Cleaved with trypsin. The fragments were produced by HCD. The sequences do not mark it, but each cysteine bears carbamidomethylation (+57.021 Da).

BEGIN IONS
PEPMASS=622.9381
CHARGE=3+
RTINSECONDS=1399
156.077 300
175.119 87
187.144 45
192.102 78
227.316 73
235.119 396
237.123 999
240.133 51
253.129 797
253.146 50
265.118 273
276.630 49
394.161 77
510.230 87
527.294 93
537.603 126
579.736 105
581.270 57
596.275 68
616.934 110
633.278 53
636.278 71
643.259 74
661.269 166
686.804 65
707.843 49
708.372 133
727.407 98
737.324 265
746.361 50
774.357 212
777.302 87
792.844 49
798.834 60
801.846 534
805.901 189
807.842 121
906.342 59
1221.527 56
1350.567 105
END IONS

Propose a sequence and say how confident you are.
* TYETTLEKCCAAADPH, 99%

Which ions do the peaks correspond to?
ion	m/z
y1	156.077
y2-H2O	235.119
a2	237.123
y2	253.129
b2	265.118
b3	394.161
y5	510.230
y10++	579.736
y6	581.270
precursor-H2O+++	616.934
y11++	636.278
y12++	686.804
y13++	737.324
y14-H2O++	792.844
b14-H2O++	798.834
y14++	801.846
b14++	807.842

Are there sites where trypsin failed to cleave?
Missed after K8; count 1.